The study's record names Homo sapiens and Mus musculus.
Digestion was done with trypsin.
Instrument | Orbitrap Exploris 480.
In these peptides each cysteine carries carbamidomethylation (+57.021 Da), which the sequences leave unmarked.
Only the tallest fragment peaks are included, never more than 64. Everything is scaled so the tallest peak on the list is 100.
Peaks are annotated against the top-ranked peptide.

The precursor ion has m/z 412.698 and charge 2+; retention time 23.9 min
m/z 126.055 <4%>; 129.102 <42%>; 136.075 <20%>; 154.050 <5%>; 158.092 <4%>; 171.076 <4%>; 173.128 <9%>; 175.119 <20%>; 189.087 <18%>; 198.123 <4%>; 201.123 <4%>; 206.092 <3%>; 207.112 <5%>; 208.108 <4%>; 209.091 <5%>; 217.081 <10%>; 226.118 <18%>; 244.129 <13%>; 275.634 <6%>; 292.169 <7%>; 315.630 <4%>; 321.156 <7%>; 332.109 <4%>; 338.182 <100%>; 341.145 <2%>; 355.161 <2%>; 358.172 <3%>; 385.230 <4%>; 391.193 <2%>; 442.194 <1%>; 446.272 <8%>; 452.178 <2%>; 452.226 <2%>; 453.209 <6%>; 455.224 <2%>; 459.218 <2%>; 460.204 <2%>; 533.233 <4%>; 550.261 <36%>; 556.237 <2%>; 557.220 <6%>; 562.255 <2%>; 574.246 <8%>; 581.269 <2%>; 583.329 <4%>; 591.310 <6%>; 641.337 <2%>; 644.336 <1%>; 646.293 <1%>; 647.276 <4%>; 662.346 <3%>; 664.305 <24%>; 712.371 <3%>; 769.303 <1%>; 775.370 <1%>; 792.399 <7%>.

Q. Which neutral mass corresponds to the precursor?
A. The neutral mass is 823.381 Da, from (m/z − 1.00728) × 2.

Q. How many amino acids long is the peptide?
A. Peptide length = 7 residues.

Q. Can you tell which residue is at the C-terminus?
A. Arginine, symbol R.

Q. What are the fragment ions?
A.
mz,ion
175.12,y1 +R
338.18,y2 +Y
452.23,y3 +N
581.27,y4 +E
244.13,b3 +GSV
158.09,y1-NH3
321.16,y2-NH3
226.12,b3-H2O
355.16,b4-H2O
136.08,Imm-Y

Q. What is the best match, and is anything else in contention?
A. GSVENYR 85%
Probable second peptide in the scan: ISEDKNPDYR, charge 3, m/z 412.87; its peaks: b2 201.12, y3 453.21, y4 550.26, y5 664.31, y6 792.40